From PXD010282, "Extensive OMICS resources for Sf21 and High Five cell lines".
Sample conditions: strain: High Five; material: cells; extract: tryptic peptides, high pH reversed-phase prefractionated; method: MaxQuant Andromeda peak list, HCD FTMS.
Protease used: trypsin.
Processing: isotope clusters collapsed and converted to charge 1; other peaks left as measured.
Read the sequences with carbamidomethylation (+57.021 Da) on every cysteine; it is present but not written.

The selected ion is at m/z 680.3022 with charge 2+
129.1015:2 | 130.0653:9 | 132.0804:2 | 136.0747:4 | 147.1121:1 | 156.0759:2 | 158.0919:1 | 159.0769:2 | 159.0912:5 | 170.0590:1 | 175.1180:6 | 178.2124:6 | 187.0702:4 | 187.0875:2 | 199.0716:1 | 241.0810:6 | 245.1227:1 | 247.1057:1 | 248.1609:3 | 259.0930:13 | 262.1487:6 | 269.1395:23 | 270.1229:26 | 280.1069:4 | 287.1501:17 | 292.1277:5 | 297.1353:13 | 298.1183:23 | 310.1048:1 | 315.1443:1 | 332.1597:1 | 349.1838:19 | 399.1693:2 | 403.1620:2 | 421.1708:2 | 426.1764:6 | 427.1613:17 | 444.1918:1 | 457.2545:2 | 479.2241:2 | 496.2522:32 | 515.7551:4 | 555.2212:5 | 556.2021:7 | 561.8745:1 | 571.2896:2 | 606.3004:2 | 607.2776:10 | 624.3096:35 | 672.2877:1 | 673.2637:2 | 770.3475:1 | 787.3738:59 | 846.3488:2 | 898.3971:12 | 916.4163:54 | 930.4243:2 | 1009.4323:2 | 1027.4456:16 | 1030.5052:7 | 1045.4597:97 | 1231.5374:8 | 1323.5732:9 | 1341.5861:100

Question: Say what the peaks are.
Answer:
- 175.1180: y1
- 262.1487: y2
- 349.1838: y3
- 496.2522: y4
- 624.3096: y5
- 787.3738: y6
- 916.4163: y7
- 1045.4597: y8
- 1231.5374: y9
- 315.1443: b2
- 444.1918: b3
- 158.0919: y1-NH3
- 245.1227: y2-NH3
- 332.1597: y3-NH3
- 479.2241: y4-NH3
- 606.3004: y5-H2O
- 607.2776: y5-NH3
- 770.3475: y6-NH3
- 898.3971: y7-H2O
- 1027.4456: y8-H2O
- 297.1353: b2-H2O
- 298.1183: b2-NH3
- 426.1764: b3-H2O
- 427.1613: b3-NH3
- 555.2212: b4-H2O
- 556.2021: b4-NH3
- 846.3488: b6-H2O
- 287.1501: a2
- 241.0810: int(EE-H2O)
- 259.0930: int(EE)
- 292.1277: int(YQ)
- 403.1620: int(EYQ-H2O)
- 421.1708: int(EYQ)
- 136.0747: imm. Y
- 159.0912: imm. W

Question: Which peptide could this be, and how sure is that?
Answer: QWEEYQFSSR [0.99]